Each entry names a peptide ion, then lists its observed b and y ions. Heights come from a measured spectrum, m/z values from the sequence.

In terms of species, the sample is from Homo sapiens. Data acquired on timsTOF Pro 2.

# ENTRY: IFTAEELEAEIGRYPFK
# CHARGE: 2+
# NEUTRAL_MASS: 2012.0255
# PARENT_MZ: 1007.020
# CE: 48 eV
mz,rel_int,assignment
362.207,999,b3+
433.245,601,b4+
562.287,585,b5+
691.330,376,b6+
710.398,682,y5+
767.420,102,y6+
804.414,628,b7+
880.504,548,y7+
933.456,693,b8+
1009.547,446,y8+
1080.584,113,y9+
1209.626,156,y10+
1322.710,365,y11+
1622.806,338,b14+
//

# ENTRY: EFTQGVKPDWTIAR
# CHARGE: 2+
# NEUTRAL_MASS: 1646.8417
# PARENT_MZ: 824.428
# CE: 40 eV
mz,rel_int,assignment
378.166,428,b3+
506.225,999,b4+
563.246,716,b5+
646.367,288,y5+
790.409,408,b7+
858.447,318,y7+
986.542,567,y8+
1085.610,343,y9+
1142.632,373,y10+
1270.690,388,y11+
//

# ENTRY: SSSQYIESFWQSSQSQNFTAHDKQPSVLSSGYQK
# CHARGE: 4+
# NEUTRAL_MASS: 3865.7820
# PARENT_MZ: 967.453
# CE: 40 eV
mz,rel_int,assignment
390.162,999,b4+
495.256,790,y4+
553.225,859,b5+
666.309,894,b6+
669.320,664,y6+
795.352,748,b7+
1029.452,237,b9+
1065.557,475,y10+
1111.545,817,y20++
1219.091,524,y22++
1262.607,468,y23++
//

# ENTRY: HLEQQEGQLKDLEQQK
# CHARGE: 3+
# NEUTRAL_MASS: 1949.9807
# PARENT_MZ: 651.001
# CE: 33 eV
mz,rel_int,assignment
251.150,397,b2+
380.193,766,b3+
383.180,953,b6++
403.230,575,y3+
444.743,479,y7++
501.285,921,y8++
508.251,278,b4+
532.273,579,y4+
593.825,675,y10++
596.309,420,b10++
636.310,488,b5+
645.357,794,y5+
653.823,999,b11++
710.365,588,b12++
760.384,511,y6+
765.353,438,b6+
774.886,575,b13++
822.374,566,b7+
838.916,570,b14++
850.926,926,y14++
888.479,725,y7+
902.945,283,b15++
907.468,543,y15++
950.433,488,b8+
1001.563,274,y8+
1063.517,844,b9+
1129.621,269,y9+
1186.643,246,y10+
1191.612,552,b10+
1315.685,351,y11+
1443.744,251,y12+
//

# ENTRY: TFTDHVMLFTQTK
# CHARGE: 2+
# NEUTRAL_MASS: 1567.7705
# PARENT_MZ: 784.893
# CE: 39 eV
mz,rel_int,assignment
602.257,518,b5+
624.335,897,y5+
701.325,999,b6+
832.366,882,b7+
868.460,663,y7+
945.450,569,b8+
967.528,372,y8+
1092.518,343,b9+
1219.614,642,y10+
1320.662,547,y11+
//

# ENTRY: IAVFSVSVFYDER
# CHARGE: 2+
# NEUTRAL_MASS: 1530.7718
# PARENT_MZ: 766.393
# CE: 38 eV
mz,rel_int,assignment
284.197,999,b3+
729.320,377,y5+
1014.489,256,y8+
1101.521,476,y9+
1248.589,293,y10+
//

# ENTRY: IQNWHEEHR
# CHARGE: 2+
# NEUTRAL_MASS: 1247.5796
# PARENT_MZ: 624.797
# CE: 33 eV
mz,rel_int,assignment
242.150,383,b2+
312.178,870,y2+
356.193,958,b3+
441.220,999,y3+
542.272,47,b4+
570.263,259,y4+
679.331,445,b5+
707.322,600,y5+
893.401,564,y6+
937.416,549,b7+
1007.444,579,y7+
1074.475,248,b8+
//

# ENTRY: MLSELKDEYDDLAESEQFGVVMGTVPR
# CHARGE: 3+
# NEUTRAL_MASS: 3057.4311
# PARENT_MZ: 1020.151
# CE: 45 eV
mz,rel_int,assignment
272.172,125,y2+
371.240,760,y3+
529.309,999,y5+
574.291,607,b5+
660.342,443,y12++
660.350,789,y6+
702.385,902,b6+
759.418,601,y7+
762.350,738,b13++
858.487,573,y8+
915.508,290,y9+
934.909,664,b16++
946.455,477,b8+
998.938,505,b17++
1062.576,698,y10+
1072.472,62,b18++
1150.517,255,b20++
1190.635,153,y11+
1319.678,62,y12+
1339.572,375,b11+
1523.693,562,b13+
1606.789,488,y15+
//

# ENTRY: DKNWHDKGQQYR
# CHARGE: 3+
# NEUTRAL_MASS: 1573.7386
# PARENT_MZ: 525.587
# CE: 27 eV
mz,rel_int,assignment
338.182,261,y2+
462.720,466,b7++
466.241,320,y3+
491.230,707,b8++
516.255,303,y8++
609.294,494,y9++
651.321,999,y5+
666.316,619,y10++
779.416,425,y6+
894.443,477,y7+
//

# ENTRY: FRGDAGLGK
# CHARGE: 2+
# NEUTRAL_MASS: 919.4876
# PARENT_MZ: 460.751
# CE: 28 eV
mz,rel_int,assignment
304.177,383,b2+
374.240,280,y4+
445.277,344,y5+
476.225,388,b4+
547.262,474,b5+
604.284,999,b6+
617.325,650,y7+
717.368,650,b7+
774.389,211,b8+
//

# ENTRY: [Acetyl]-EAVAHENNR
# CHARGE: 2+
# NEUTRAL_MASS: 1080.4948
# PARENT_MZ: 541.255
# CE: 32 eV
mz,rel_int,assignment
243.098,493,b2+
413.203,986,b4+
532.247,829,y4+
669.306,999,y5+
839.412,192,y7+
907.390,231,b8+
//

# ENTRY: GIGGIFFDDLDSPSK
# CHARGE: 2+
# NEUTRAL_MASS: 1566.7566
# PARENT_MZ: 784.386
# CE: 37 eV
mz,rel_int,assignment
228.134,465,b3+
285.156,999,b4+
331.198,386,y3+
398.240,836,b5+
418.230,425,y4+
533.257,455,y5+
545.308,346,b6+
646.341,311,y6+
692.377,574,b7+
807.404,361,b8+
876.395,623,y8+
922.430,559,b9+
1023.463,633,y9+
1170.531,692,y10+
1237.573,326,b12+
1397.658,267,y13+
//

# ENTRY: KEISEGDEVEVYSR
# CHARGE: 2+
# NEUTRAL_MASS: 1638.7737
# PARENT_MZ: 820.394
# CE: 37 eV
mz,rel_int,assignment
371.229,999,b3+
425.214,612,y3+
524.283,787,y4+
587.304,478,b5+
653.325,430,y5+
881.436,866,y7+
1215.574,751,b11+
1511.686,375,y13+
//